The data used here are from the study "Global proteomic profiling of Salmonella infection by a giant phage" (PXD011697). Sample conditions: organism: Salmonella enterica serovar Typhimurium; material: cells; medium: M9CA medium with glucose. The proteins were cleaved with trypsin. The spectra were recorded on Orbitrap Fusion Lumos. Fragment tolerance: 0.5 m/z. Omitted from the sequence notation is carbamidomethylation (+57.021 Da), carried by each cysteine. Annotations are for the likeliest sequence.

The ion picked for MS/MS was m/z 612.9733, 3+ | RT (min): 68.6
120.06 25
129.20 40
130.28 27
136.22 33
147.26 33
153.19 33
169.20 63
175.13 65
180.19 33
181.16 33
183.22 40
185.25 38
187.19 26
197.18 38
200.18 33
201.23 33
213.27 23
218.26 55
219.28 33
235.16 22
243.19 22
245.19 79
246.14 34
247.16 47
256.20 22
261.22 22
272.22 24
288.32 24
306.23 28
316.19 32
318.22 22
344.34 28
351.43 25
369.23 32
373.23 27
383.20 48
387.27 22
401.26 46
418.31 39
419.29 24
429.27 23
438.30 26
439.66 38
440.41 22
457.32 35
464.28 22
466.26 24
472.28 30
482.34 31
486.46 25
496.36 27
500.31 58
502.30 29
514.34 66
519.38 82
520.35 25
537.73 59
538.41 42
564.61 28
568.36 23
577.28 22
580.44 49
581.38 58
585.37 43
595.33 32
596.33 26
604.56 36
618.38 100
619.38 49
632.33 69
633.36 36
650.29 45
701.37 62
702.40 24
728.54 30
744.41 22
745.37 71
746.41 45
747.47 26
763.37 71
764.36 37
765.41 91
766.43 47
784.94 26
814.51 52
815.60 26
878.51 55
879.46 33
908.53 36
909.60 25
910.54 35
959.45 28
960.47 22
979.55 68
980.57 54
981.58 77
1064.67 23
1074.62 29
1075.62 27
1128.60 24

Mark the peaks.
147.26 is y_1; 218.26 is y_2; 418.31 is y_4; 519.38 is y_5; 618.38 is y_6; 765.41 is y_7; 878.51 is y_8; 1074.62 is y_10; 537.73 is y_10(2+); 187.19 is b_2; 650.29 is b_7; 763.37 is b_8; 959.45 is b_10; 200.18 is y_2-18; 502.30 is y_5-17; 256.20 is b_3-18; 520.35 is y_5 iso1; 619.38 is y_6 iso1; 764.36 is b_8 iso1; 766.43 is y_7 iso1; 879.46 is y_8 iso1; 960.47 is b_10 iso1

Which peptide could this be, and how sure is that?
ADSAM(ox)SALPVLM(ox)VTAEAK (prob. 0.99)

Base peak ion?
Assignment for m/z 618.38: y_6, i.e. the last 6 residues (VTAEAK), charge 1+.

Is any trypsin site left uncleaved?
It has none.

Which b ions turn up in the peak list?
b2, b7, b8 and b10.

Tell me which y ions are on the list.
y1, y2, y4, y5, y6, y7, y8 and y10.